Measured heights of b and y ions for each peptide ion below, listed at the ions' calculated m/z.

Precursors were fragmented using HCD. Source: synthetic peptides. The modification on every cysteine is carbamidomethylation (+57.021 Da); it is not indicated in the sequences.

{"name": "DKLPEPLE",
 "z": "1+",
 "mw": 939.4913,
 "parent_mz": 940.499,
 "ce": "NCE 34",
 "peakList": [[148.060, 0.01, "y1"], [244.129, 0.08, "b2"], [261.145, 0.10, "y2"], [357.213, 0.15, "b3"], [358.197, 1.00, "y3"], [454.266, 0.03, "b4"], [487.240, 0.03, "y4"], [583.309, 0.11, "b5"], [584.293, 0.28, "y5"], [680.361, 0.01, "b6"], [697.377, 0.04, "y6"], [793.445, 0.02, "b7"], [825.472, 0.01, "y7"]]}

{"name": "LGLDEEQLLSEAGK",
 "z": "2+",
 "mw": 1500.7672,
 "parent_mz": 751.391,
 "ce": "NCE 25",
 "peakList": [[147.113, 0.28, "y1"], [171.113, 0.22, "b2"], [204.134, 0.34, "y2"], [275.171, 0.36, "y3"], [284.197, 0.19, "b3"], [399.224, 0.45, "b4"], [404.214, 0.29, "y4"], [491.246, 0.98, "y5"], [528.266, 0.19, "b5"], [604.330, 0.67, "y6"], [657.309, 0.23, "b6"], [666.338, 0.34, "y12^2"], [694.849, 0.17, "y13^2"], [717.414, 0.39, "y7"], [785.368, 0.23, "b7"], [845.473, 0.50, "y8"], [898.452, 0.32, "b8"], [974.515, 1.00, "y9"], [1011.536, 0.22, "b9"], [1103.558, 0.45, "y10"], [1218.585, 0.57, "y11"], [1388.690, 0.14, "y13"]]}

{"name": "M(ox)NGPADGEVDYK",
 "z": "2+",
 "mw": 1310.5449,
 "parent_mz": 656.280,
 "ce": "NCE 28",
 "peakList": [[147.113, 0.21, "y1"], [262.086, 0.99, "b2"], [310.176, 0.95, "y2"], [319.107, 0.44, "b3"], [425.203, 0.41, "y3"], [487.197, 0.05, "b5"], [497.230, 0.28, "y9^2"], [524.271, 0.25, "y4"], [525.741, 0.13, "y10^2"], [602.224, 0.07, "b6"], [653.314, 0.11, "y5"], [710.336, 0.84, "y6"], [788.288, 0.04, "b8"], [825.362, 0.69, "y7"], [896.400, 0.24, "y8"], [993.452, 0.98, "y9"], [1002.383, 0.13, "b10"], [1050.474, 1.00, "y10"], [1164.517, 0.16, "y11"]]}

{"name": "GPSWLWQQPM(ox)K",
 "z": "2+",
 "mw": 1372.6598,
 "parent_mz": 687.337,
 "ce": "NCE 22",
 "peakList": [[147.113, 0.09, "y1"], [155.081, 0.05, "b2"], [242.114, 0.16, "b3"], [294.148, 0.01, "y2"], [391.201, 0.55, "y3"], [428.193, 0.15, "b4"], [519.260, 0.24, "y4"], [541.277, 0.36, "b5"], [566.784, 0.11, "y8^2"], [610.300, 0.06, "y9^2"], [647.318, 0.36, "y5"], [658.826, 0.06, "y10^2"], [727.356, 0.16, "b6"], [833.397, 1.00, "y6"], [855.415, 0.14, "b7"], [946.482, 0.49, "y7"], [983.473, 0.29, "b8"], [1132.561, 0.15, "y8"], [1219.593, 0.09, "y9"], [1227.562, 0.06, "b10"]]}

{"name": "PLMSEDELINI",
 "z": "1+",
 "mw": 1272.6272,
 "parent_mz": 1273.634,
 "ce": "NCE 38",
 "peakList": [[211.144, 1.00, "b2"], [342.185, 0.26, "b3"], [429.217, 0.16, "b4"], [558.259, 0.10, "b5"], [673.286, 0.41, "b6"], [802.329, 0.20, "b7"]]}

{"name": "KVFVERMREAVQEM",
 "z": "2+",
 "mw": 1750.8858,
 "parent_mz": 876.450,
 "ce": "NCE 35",
 "peakList": [[150.058, 1.00, "y1"], [228.171, 0.36, "b2"], [375.239, 0.37, "b3"], [523.800, 0.52, "b8^2"], [575.279, 0.54, "y9^2"], [588.321, 0.64, "b9^2"], [623.840, 0.41, "b10^2"], [673.374, 0.57, "b11^2"], [689.334, 0.18, "y11^2"], [737.403, 0.36, "b12^2"], [759.451, 0.19, "b6"], [762.869, 0.26, "y12^2"], [801.925, 0.50, "b13^2"], [862.409, 0.21, "y7"]]}